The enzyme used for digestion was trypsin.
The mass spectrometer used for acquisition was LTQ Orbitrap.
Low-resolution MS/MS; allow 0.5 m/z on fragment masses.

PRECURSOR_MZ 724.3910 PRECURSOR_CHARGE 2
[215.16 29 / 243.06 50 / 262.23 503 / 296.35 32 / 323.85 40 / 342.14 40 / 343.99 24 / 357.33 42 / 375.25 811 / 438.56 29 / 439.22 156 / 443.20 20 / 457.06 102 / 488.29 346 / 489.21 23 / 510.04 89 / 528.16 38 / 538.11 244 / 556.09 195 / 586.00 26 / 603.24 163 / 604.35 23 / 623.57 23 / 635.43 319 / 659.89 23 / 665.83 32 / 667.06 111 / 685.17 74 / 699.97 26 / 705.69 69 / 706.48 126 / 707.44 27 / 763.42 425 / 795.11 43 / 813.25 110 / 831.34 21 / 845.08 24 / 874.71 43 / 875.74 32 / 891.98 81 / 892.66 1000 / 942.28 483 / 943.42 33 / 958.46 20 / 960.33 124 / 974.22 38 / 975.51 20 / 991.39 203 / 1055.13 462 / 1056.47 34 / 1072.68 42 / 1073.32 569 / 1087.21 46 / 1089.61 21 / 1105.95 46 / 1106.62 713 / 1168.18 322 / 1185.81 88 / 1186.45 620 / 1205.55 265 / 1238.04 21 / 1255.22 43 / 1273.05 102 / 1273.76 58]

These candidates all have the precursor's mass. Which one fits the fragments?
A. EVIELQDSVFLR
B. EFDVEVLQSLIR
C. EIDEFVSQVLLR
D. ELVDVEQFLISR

(D)
b and y ions matched to peaks: 5 for A, 6 for B, 5 for C and 21 for D.

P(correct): 0.99
Fragment annotation: y2+ at 262.23, y3+ at 375.25, y4+ at 488.29, y5+ at 635.43, y6+ at 763.42, y7+ at 892.66, y8+ at 991.39, y9+ at 1106.62, y10+ at 1205.55, y10++ at 603.24, y11++ at 659.89, b2+ at 243.06, b3+ at 342.14, b4+ at 457.06, b5+ at 556.09, b6+ at 685.17, b7+ at 813.25, b8+ at 960.33, b9+ at 1073.32, b10+ at 1186.45, b11+ at 1273.76, y9-NH3+ at 1089.61, b4-H2O+ at 439.22, b5-H2O+ at 538.11, b6-H2O+ at 667.06, b8-H2O+ at 942.28, b9-NH3+ at 1056.47, a2+ at 215.16, a5+ at 528.16, y4+ isotope at 489.21